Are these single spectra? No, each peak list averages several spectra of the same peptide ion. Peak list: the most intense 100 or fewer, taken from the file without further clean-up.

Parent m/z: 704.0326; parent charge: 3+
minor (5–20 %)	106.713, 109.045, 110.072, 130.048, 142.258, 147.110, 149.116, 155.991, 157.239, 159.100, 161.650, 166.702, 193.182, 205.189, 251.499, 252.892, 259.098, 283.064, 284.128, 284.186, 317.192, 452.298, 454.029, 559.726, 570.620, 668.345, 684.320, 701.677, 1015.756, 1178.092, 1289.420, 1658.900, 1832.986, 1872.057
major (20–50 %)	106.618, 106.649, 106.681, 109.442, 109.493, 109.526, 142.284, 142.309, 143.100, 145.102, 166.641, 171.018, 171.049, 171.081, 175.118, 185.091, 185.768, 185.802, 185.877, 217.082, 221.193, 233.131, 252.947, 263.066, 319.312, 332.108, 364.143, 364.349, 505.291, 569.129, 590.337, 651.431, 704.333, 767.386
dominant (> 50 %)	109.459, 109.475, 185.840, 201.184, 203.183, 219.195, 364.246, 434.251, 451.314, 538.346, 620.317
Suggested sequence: [iTRAQ8plex]-EADFTTDDM[Oxidation]ILSK[iTRAQ8plex]
Probability correct: 99%
Theoretical neutral mass: 2109.0761 Da; Share of listed intensity explained: 17%; Protein match: Chloroplast stem-loop binding protein of 41 kDa b, chloroplastic (CSP41B, Q9SA52); Residues: 361-373; Residues whose order the peaks leave open: T5-I10
Ion assignments:
mz,ion
451.31,y1
538.35,y2
651.43,y3
434.25,b1
505.29,b2
620.32,b3
767.39,b4

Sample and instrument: The origin of the sample is Arabidopsis thaliana. Fragmentation = HCD.